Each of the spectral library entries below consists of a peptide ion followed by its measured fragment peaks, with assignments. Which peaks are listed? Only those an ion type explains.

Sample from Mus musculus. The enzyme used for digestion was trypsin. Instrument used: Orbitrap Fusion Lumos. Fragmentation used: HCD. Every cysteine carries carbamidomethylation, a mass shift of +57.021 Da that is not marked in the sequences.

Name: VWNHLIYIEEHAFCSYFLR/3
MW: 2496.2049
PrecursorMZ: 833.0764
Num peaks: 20
120.080 32 imm F
136.075 23 imm Y
175.119 26 y1
286.155 29 b2
365.194 28 internal NHL
373.209 53 b6-H2O^2+
400.203 20 b3
509.264 34 a4
537.260 24 b4
650.339 32 b5
763.432 32 b6
845.399 47 y6
926.475 24 b7
992.467 100 y7
1063.495 100 y8
1200.563 34 y9
1201.566 44 y9 M+1
1297.633 19 b10
1298.639 24 b10 M+1
1458.648 24 y11
Confidence: 99%

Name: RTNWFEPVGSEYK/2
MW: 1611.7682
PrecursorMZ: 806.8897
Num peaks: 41
120.080 6 imm F
129.102 50 y1-H2O
130.086 29 y1-NH3
136.075 62 imm Y
147.112 55 y1
169.133 11 internal PV-CO
197.128 8 internal PV
216.098 17 internal TN
254.151 11 internal PVG
256.093 10 internal GSE-H2O
274.104 8 internal GSE
292.167 11 y2-H2O
310.177 82 y2
372.201 7 b3
421.209 17 y3-H2O
439.221 9 y3
466.225 7 b7^2+
470.229 9 internal PVGSE
526.254 10 y4
530.283 7 a4
558.280 12 b4
565.264 6 y5-H2O
583.275 28 y5
677.352 10 a5
705.348 22 b5
779.395 36 y7
798.391 21 precursor-NH3^2+
817.368 16 b6-NH3
834.391 95 b6
835.395 100 b6 M+1
1002.517 28 a8
1030.508 20 b8
1087.530 14 b9
1146.579 12 a10
1157.558 17 b10-NH3
1174.562 13 b10
1275.611 32 a11
1286.588 12 b11-NH3
1303.603 36 b11
1438.681 7 y12-H2O
1439.672 39 y12-NH3
Confidence: 99%

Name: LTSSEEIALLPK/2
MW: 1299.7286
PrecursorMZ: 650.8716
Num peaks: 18
129.102 44 y1-H2O
147.113 37 y1
187.144 85 a2
197.129 36 b2-H2O
215.140 49 b2
244.166 100 y2
284.161 65 b3-H2O
357.251 38 y3
541.370 25 y5
654.444 23 y6
783.492 32 y7
813.391 15 b8-H2O
831.417 14 b8
912.538 21 y8
981.570 32 y9-H2O
999.582 68 y9
1086.604 78 y10
1187.647 25 y11
Confidence: 99%

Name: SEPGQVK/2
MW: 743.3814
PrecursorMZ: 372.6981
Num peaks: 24
127.087 2 internal PG-CO
129.102 17 y1-H2O
130.086 8 y1-NH3
147.113 13 y1
155.082 4 internal PG
186.087 13 internal GQ
189.087 99 a2
199.073 1 b2-H2O
200.140 4 internal QV-CO
217.082 22 b2
228.133 2 internal QV
246.181 15 y2
264.661 39 y5^2+
283.140 100 internal PGQ
284.127 2 internal EPG
285.157 4 internal GQV
356.230 7 y3-H2O
357.216 10 y3-NH3
382.208 23 internal PGQV
414.233 3 y4-NH3
431.261 43 y4
511.286 4 y5-NH3
528.312 76 y5
639.346 2 y6-H2O
Confidence: 85%

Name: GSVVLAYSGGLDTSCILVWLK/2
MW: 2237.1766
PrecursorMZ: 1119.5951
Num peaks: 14
129.103 22 y1-H2O
147.111 32 y1
226.117 92 b3-H2O
244.130 78 b3
260.193 43 y2
315.203 35 a4
343.198 85 b4
446.273 100 y3
545.342 39 y4
658.430 42 y5
883.429 28 y16-NH3^2+
1234.653 35 y10
1548.795 59 y14
1711.887 39 y15
Confidence: 99%